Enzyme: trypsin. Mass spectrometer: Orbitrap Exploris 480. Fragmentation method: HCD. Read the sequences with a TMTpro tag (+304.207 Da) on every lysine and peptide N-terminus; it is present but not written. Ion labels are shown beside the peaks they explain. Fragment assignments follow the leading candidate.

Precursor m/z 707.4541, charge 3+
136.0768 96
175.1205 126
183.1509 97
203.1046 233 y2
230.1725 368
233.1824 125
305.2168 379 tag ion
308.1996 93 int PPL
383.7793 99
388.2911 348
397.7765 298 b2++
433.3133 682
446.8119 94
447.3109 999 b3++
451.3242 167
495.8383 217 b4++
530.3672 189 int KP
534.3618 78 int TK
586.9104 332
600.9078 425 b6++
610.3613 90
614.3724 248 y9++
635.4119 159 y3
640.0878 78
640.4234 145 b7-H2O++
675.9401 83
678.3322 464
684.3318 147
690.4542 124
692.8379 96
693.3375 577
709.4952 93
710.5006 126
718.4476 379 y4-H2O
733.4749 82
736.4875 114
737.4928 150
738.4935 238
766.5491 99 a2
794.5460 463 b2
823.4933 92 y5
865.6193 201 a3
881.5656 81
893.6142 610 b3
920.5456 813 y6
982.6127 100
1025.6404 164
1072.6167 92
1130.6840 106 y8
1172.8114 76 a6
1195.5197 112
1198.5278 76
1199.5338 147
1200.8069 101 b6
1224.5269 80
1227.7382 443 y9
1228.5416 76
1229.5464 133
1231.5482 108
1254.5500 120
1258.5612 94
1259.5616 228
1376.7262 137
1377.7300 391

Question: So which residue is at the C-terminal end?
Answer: S, serine.

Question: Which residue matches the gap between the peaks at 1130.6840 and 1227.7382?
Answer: Gap of 97.0542 observed, consistent with residue mass 97.0528 for proline (P).

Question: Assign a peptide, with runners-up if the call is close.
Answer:
#1 GKVPPLPSTKPS: 0.99

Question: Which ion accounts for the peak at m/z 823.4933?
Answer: m/z 823.4933 is y5: the last 5 residues (STKPS), charge 1+.

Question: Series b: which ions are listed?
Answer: b2, b3, b4 and b6.

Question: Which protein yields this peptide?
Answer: Protein FAM221A (Fam221a, Q8C790), residues 290 to 301.

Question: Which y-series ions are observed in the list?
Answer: y2, y3, y5, y6, y8 and y9.